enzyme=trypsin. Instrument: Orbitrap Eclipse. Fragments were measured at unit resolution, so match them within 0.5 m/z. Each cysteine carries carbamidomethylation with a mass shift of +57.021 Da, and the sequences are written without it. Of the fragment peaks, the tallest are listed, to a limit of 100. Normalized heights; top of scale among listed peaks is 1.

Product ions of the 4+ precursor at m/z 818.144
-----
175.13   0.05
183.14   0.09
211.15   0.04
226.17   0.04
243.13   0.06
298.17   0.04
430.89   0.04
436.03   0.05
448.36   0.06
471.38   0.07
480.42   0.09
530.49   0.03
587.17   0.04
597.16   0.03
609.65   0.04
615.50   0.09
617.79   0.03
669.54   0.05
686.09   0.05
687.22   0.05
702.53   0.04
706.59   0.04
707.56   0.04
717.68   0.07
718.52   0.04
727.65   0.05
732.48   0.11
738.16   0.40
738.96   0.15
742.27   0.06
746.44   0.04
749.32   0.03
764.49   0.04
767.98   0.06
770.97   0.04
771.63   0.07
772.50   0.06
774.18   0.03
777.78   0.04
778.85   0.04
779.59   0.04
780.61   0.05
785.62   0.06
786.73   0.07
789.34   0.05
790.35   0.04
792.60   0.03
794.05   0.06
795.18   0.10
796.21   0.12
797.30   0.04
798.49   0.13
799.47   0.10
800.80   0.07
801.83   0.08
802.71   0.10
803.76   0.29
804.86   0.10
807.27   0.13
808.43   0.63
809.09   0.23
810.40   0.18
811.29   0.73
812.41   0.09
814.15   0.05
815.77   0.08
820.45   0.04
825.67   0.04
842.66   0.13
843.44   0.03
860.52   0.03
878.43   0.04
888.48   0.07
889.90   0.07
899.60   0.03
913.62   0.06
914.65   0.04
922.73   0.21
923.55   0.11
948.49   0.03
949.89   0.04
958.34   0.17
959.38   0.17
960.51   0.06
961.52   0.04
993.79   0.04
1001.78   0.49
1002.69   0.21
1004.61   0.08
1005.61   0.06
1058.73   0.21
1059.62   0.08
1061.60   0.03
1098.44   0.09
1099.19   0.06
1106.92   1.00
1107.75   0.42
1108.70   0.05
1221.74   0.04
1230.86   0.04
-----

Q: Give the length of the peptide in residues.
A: Peptide length = 31 residues.

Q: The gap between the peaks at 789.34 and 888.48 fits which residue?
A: The residue mass of valine (V) is 99.07, which matches the gap of 99.14.

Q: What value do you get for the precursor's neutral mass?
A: M = (m/z − 1.00728) × 4 = 3268.547 Da.

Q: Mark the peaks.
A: 175.13 y1 +R; 448.36 y4 +ATT; 1098.44 y10; 842.66 y16++; 922.73 y17++ +C; 958.34 y18++ +A; 1001.78 y19++ +S; 1106.92 y21++ +PL; 738.16 y21+++; 243.13 b2 +NQ; 789.34 b7; 888.48 b8 +V; 480.42 b9++ +A; 615.50 y17+++ or b5

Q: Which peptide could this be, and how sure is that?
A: {"NQEKDSSVAVPLSACSNAALEHANRGDATTR": "high, 99%"}

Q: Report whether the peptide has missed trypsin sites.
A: The missed-cleavage count is 2, with no cut after K4 and R25.